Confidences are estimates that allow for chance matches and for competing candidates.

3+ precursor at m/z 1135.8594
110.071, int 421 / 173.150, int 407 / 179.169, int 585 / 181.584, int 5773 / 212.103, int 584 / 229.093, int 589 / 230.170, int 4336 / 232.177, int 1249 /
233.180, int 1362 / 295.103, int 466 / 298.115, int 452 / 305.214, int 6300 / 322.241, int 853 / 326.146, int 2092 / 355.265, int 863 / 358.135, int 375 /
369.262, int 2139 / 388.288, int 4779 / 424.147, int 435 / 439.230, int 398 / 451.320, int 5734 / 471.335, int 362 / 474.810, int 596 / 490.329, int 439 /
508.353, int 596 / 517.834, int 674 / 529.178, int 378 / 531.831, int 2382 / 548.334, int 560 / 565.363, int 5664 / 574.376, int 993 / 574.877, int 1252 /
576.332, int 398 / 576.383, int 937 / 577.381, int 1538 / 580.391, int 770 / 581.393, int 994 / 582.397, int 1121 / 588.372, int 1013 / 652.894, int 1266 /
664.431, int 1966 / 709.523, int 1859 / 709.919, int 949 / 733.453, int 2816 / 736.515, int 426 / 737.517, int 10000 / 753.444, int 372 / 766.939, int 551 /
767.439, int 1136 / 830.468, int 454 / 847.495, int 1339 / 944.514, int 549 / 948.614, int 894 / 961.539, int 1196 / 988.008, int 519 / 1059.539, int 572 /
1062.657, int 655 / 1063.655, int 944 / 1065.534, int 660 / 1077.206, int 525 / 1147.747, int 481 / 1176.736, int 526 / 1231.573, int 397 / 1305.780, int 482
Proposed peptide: [TMTpro]-K[TMTpro]PNNIENNEES[Phospho]NC[Carbamidomethyl]DNNS[Phospho]VNK[TMTpro] (prob. 0.99)
Mass error: +1.1 ppm
Share of listed intensity explained: 56%
Bond coverage: 10 of 19
Source protein: Uncharacterized protein (PF3D7_1013200, Q8IJR3)
Location: 305-324
Protein's organism: Plasmodium falciparum
Order not fixed by the main ion series: P2-N3, E9-S17
Fragment assignments: {"212.103": "internal PN", "229.093": "internal NN", "305.214": "cleaved tag", "326.146": "internal PNN", "358.135": "internal ENN", "369.262": "b1++", "439.230": "internal PNNI", "451.320": "y1+", "474.810": "b3++", "531.831": "b4++", "548.334": "y2-NH3+", "565.363": "y2+", "588.372": "b5++", "652.894": "b6++", "664.431": "y3+", "709.523": "a1+", "709.919": "b7++", "733.453": "y4-H3PO4+", "737.517": "b1+", "766.939": "b8++", "847.495": "y5-H3PO4+", "948.614": "b3+", "961.539": "y6-H3PO4+", "1062.657": "b4+"}

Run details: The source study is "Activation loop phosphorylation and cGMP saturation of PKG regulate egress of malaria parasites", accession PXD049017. Source organism: Plasmodium falciparum 3D7. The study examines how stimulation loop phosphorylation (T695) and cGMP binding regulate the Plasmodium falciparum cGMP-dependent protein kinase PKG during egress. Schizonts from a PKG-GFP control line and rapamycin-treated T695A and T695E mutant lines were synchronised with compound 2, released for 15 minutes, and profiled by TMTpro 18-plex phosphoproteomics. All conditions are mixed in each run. Recorded for this sample: strain: 3D7; material: schizonts; treatment: compound 2 for 2 h then washout for 15 min; extract: phosphopeptides (SMOAC TiO2 and Fe-NTA), high pH reversed-phase fraction; tmt mix: PKG-GFP control, pkg T695A and pkg T695E lines (rapamycin treated), 3 biological x 2 technical replicates; fraction: 4. Digestion protease: trypsin. Acquisition details: instrument Orbitrap Eclipse, fragmentation HCD.